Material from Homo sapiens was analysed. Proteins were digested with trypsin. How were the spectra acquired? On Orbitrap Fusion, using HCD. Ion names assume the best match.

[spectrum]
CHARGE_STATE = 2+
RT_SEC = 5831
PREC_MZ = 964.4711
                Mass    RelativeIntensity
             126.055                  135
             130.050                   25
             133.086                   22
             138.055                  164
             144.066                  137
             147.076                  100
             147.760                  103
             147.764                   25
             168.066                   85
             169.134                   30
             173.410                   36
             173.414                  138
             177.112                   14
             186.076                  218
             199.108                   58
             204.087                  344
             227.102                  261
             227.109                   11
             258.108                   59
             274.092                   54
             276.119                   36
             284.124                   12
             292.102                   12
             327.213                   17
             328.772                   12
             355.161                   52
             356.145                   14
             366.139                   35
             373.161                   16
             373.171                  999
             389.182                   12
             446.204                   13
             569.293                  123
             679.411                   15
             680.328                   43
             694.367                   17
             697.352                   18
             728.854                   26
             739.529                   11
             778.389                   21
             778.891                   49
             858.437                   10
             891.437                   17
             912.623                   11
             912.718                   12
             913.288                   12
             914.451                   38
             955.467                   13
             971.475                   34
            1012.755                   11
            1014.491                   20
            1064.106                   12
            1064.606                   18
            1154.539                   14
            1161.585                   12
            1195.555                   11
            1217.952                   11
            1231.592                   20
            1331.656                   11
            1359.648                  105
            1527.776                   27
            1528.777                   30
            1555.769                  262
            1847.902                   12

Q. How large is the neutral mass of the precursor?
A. Neutral mass: 1926.928 Da; formula: (m/z − 1.00728) × 2.

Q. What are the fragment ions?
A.
* 373.171 = y(3)
* 1555.769 = b(14)
* 227.102 = int PE
* 569.293 = y(5)
* 1359.648 = b(12)
* 147.076 = y(1)
* 258.108 = y(2)-H2O
* 199.108 = int PE-CO
* 355.161 = y(3)-H2O
* 680.328 = b(12)²⁺
* 914.451 = b(8)
* 276.119 = y(2)
* 971.475 = b(9)
* 1528.777 = a(14) 13C
* 1527.776 = a(14)
* 728.854 = b(13)²⁺
* 130.050 = y(1)-NH3
* 778.389 = b(14)²⁺
* 1014.491 = y(9)
* 1231.592 = b(11)
* 697.352 = y(6)
* 891.437 = b(16)²⁺
* 694.367 = b(6)
* 327.213 = b(3)
* 356.145 = y(3)-NH3
* 446.204 = int GPYQ
* 955.467 = prec-H2O²⁺
* 389.182 = int PYQ
* 1331.656 = a(12)

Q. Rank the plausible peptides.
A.
1. IGRFGYGYGPYQPVPEQ (confidence 99%)